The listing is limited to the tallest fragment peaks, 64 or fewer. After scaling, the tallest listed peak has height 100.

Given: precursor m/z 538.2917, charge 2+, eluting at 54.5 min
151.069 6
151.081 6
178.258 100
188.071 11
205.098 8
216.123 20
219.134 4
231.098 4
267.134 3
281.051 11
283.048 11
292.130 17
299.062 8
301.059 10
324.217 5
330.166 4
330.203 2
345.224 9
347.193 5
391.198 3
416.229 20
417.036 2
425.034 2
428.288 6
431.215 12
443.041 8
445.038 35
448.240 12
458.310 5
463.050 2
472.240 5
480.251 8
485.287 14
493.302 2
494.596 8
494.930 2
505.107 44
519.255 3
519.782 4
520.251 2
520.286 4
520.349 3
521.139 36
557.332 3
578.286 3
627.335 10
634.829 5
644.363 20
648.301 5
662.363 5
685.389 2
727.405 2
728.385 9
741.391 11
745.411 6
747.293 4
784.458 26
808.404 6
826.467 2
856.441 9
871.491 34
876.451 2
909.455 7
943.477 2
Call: KSVIEQVSW
Est. probability: 0.99
Theoretical neutral mass: 1074.5710 Da; Matched intensity: 16%; Backbone bonds with an ion: 5 of 8; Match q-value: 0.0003; Source protein: Myosin phosphatase Rho-interacting protein (MPRIP, Q6WCQ1); Protein positions: 1015-1023; Residues the ladder does not order: K1-I4
Peak identities: 871.49 b8; 784.46 b7; 292.13 y2; 205.10 y1; 428.29 b4; 648.30 y5; 519.26 y4; 391.20 y3; 557.33 b5; 685.39 b6

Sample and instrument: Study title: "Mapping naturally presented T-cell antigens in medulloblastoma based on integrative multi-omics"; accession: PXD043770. Taxon: Homo sapiens. Sample details: material: brain tumor tissue; clinical group: medulloblastoma; extract: HLA class I immunoprecipitation (W6/32). No protease digestion was performed before the peptides were measured. Acquired on Orbitrap Fusion Lumos with CID.